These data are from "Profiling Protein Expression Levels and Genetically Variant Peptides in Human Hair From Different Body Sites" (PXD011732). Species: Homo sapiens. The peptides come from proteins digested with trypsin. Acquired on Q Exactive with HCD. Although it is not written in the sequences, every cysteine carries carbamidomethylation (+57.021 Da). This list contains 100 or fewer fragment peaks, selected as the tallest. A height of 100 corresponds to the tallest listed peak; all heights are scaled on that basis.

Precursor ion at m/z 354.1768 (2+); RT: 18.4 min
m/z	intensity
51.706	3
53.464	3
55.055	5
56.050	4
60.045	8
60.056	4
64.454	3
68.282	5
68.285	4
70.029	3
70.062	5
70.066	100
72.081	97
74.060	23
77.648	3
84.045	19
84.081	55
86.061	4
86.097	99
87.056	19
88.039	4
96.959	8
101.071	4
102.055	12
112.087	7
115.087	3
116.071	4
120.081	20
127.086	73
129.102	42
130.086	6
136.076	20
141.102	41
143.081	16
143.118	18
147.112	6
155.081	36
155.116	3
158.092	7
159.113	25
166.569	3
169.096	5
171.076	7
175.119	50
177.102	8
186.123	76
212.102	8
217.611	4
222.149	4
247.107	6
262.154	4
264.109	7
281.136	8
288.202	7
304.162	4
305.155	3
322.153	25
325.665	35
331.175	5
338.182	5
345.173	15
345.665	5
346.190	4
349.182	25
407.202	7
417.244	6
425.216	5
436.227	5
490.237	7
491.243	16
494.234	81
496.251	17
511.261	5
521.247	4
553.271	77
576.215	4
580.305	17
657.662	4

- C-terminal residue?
  R, arginine.

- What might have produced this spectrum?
  GPGFSSR
Match confidence: confident
Other contenders: none close

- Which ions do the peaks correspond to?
  175.119 is y1+ | 349.182 is y3+ | 496.251 is y4+ | 553.271 is y5+ | 325.665 is y6++ | 155.081 is b2+ | 212.102 is b3+ | 158.092 is y1-NH3+ | 331.175 is y3-H2O+ | 127.086 is a2+ | 345.173 is p-H2O++ | 345.665 is p-NH3++ | 60.045 is imm S | 70.066 is imm P | 112.087 is imm R-NH3 | 120.081 is imm F

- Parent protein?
  Keratin, type II cytoskeletal 80 (KRT80, Q6KB66), residues 38 to 44.

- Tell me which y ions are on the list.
  y1, y3, y4, y5 and y6.

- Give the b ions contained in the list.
  b2 and b3.